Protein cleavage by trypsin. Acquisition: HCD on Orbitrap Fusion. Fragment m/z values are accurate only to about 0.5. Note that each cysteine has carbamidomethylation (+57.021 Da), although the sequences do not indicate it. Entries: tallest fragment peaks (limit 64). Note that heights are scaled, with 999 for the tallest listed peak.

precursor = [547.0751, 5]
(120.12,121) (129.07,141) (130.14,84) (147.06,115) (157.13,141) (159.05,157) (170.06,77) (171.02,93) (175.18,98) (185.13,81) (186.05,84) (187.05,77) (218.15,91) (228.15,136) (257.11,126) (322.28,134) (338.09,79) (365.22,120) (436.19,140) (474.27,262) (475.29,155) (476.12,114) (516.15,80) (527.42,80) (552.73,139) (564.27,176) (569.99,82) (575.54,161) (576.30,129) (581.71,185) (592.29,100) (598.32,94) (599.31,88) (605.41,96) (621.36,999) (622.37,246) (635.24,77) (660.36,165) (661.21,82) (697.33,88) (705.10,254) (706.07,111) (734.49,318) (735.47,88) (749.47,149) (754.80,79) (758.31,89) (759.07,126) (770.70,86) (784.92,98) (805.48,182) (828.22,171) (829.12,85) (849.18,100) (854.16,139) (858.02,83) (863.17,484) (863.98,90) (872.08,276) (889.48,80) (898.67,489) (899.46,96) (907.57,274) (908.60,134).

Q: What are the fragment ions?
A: {"y1": 147.06, "y2": 218.15, "y3": 365.22, "y4": 436.19, "y5": 564.27, "y6": 621.36, "y7": 734.49, "y8": 805.48, "b2": 228.15, "b16++": 872.08, "b17++": 907.57, "y1-H2O": 129.07, "a3 or b5++": 257.11, "b11++ or b17+++": 605.41, "y17++ or b17-H2O++": 898.67, "immonium F": 120.12, "y6 M+1": 622.37, "y7 M+1": 735.47}

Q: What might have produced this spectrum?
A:
#1 VQGDLHIDGHHTTEDSALAIGQAFAK - 99%

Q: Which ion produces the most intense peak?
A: m/z 621.36, ion y6, the last 6 residues (GQAFAK), charge 1+.

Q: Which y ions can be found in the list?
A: y1, y2, y3, y4, y5, y6, y7 and y8.

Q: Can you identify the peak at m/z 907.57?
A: m/z 907.57 is identified as b17++, representing the first 17 residues (VQGDLHIDGHHTTEDSA), charge 2+.